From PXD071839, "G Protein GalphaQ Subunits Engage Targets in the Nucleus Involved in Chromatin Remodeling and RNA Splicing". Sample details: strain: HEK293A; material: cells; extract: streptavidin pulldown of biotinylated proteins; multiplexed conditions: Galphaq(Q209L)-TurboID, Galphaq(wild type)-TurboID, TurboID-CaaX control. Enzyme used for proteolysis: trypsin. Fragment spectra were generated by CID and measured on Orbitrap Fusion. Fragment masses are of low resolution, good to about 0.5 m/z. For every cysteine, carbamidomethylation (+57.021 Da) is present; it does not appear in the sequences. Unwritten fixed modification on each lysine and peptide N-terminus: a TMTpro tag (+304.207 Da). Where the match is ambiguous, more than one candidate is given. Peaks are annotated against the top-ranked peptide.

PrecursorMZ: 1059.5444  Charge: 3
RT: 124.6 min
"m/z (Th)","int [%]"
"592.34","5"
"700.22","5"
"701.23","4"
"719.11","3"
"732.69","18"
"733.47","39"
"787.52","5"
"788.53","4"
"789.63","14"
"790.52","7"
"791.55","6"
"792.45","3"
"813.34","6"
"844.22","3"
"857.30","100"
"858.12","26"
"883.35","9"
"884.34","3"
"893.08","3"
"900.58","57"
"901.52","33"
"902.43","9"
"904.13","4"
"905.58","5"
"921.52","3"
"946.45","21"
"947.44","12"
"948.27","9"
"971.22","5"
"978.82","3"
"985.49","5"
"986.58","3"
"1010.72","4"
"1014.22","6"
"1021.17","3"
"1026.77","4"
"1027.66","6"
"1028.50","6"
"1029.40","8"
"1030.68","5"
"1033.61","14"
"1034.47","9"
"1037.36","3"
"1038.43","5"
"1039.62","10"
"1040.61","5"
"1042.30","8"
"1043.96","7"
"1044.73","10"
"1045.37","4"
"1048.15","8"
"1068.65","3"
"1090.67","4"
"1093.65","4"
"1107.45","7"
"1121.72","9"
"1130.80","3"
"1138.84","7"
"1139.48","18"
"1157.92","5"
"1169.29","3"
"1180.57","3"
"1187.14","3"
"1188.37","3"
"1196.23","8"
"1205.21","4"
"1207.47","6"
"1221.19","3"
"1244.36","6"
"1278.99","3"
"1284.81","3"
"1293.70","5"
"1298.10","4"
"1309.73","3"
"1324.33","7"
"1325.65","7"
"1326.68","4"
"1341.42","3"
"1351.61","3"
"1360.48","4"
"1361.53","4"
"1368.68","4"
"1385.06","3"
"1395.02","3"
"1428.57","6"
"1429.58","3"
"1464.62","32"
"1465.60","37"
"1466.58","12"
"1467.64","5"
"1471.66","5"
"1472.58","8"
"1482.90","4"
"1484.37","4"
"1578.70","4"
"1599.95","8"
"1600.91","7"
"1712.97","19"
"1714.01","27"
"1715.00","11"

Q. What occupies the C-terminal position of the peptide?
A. Residue: arginine (R).

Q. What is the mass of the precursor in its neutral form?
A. Subtract 1.00728 from the m/z and multiply the result by 3: 3175.611 Da.

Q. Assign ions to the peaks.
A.
592.34	y5
946.45	y8
1033.61	y9
1207.47	y11
1464.62	y13
732.69	y13 2+
789.63	y14 2+
1090.67	y20 2+
1139.48	y21 2+
787.52	b4
900.58	b5
1068.65	b7
1599.95	b12
1712.97	b13
857.30	b13 2+
985.49	b15 2+
901.52	b5 M+1
1034.47	y9 M+1
1600.91	b12 M+1

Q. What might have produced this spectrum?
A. LQQLLPASQSTQLPCSSSPQETTQSR
Estimated confidence: very strong

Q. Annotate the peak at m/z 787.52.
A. mz=787.52; ion=b4; description=the first 4 residues (LQQL), charge 1+

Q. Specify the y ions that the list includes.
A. y5, y8, y9, y11, y13, y14, y20 and y21.

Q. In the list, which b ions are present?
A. b4, b5, b7, b12, b13 and b15.